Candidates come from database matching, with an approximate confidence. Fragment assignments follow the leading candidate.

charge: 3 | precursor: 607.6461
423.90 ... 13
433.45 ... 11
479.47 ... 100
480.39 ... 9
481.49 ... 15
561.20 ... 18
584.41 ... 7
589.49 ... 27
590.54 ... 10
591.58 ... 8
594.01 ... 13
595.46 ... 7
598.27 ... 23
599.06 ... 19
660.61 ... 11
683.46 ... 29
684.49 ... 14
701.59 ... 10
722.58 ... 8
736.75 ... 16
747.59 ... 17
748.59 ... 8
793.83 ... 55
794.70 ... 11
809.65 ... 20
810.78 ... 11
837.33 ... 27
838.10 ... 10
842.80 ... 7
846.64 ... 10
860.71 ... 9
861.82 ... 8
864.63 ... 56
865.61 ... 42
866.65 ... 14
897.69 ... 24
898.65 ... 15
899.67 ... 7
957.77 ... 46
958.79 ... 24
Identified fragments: y5 at 660.61, y6 +S at 747.59, y7 +I at 860.71, y8 +P at 957.77, y8^2 at 479.47, y9^2 +Y at 561.20, y14^2 at 842.80, b6 at 701.59, b7 +Y at 864.63, b8^2 +P at 481.49, y10-H2O^2 at 595.46, b6-H2O at 683.46, b7-H2O^2 at 423.90, b6-H2O iso1 at 684.49, y6 iso1 at 748.59, y8 iso1 at 958.79
Suggested sequence: HSEFISYPISVWVEK
Probability correct: 99%
Other contenders: none found
PTMs: none | Elemental formula: C87H125N19O24 | Theoretical neutral mass: 1819.9145 Da | Error: +1.1 ppm | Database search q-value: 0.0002 | Precursor neutral mass: 1819.916 Da

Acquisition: The sample analysed here came from Selaginella moellendorffii. The sample: run type: fraction series; material: green tissue; extract: native protein extract, size exclusion chromatography; fraction: SEC fraction 03. Proteins were proteolysed with trypsin. Acquired on Orbitrap Fusion Lumos. Fragment tolerance: 0.5 m/z.